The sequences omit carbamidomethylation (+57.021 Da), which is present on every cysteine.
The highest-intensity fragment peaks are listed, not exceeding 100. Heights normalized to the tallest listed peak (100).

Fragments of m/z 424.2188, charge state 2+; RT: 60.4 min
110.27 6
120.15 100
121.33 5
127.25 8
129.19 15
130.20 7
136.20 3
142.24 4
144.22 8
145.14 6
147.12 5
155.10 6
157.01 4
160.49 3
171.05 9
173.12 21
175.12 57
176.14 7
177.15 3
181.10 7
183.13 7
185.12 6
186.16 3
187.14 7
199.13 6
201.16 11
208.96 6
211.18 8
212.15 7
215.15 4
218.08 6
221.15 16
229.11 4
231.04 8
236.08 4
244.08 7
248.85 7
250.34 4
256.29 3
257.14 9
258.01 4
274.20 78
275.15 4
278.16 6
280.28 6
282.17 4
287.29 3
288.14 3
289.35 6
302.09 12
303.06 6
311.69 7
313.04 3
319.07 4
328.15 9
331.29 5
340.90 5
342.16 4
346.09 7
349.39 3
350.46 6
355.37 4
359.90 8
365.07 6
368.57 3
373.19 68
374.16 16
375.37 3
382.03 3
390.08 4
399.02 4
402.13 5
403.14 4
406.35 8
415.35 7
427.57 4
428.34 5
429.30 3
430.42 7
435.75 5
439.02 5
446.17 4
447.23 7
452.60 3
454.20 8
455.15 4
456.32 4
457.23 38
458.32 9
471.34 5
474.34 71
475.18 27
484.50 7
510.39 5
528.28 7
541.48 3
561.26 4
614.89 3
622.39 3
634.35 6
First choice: (-17.03)-QDFTVVR
How sure: 99%
Mods: cyclisation to pyroglutamate on the N-terminus
Molecular formula: C38H58N10O12
Error: -0.6 ppm
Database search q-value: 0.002
Protein match: Large ribosomal subunit protein bL21 (rplU, A9VYM8)
Species: Methylorubrum extorquens
Observed mass: 846.423 Da
Ions assigned:
* 120.15 = imm F
* 175.12 = y1
* 257.14 = y2-NH3
* 274.20 = y2
* 359.90 = y6-H2O^2+
* 373.19 = y3
* 374.16 = b3
* 456.32 = y4-H2O
* 457.23 = b4-H2O or y4-NH3
* 474.34 = y4

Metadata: The sample analysed here came from Methylorubrum extorquens PA1. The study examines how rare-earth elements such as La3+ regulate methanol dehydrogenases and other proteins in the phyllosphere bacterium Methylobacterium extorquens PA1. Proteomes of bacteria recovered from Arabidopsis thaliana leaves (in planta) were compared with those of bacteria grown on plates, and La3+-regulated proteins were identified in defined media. Experimental condition: strain: PA1; material: bacterial cells. Enzymatic digestion was performed using trypsin. MS2 spectra: HCD, acquired on Orbitrap Fusion. Low-resolution MS/MS; allow 0.5 m/z on fragment masses.